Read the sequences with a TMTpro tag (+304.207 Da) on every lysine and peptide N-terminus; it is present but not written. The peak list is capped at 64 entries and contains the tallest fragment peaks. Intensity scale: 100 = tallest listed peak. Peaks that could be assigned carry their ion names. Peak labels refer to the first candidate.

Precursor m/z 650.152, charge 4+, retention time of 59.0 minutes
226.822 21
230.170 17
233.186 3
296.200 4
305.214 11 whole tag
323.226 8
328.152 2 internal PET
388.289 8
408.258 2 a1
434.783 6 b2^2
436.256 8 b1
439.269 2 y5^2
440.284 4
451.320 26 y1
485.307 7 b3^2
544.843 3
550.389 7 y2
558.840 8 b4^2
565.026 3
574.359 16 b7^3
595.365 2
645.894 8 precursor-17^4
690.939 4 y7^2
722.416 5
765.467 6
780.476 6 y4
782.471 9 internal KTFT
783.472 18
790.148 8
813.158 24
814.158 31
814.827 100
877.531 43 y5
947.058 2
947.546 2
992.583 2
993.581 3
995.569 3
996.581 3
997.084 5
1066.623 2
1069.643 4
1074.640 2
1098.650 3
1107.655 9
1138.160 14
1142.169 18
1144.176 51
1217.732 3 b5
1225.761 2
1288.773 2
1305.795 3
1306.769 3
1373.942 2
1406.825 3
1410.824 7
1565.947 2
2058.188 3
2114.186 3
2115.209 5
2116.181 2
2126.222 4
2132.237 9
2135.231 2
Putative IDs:
#1 MKTFTAKPETVK: 99%
Elemental formula: C94[13C]28H205N19[15N]8O30S
Monoisotopic mass: 2596.5769 Da
Intensity explained: 27%
Backbone bonds with an ion: 9 of 11

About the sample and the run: Enzyme used for proteolysis: trypsin. Mass spectrometer used: Orbitrap Fusion Lumos.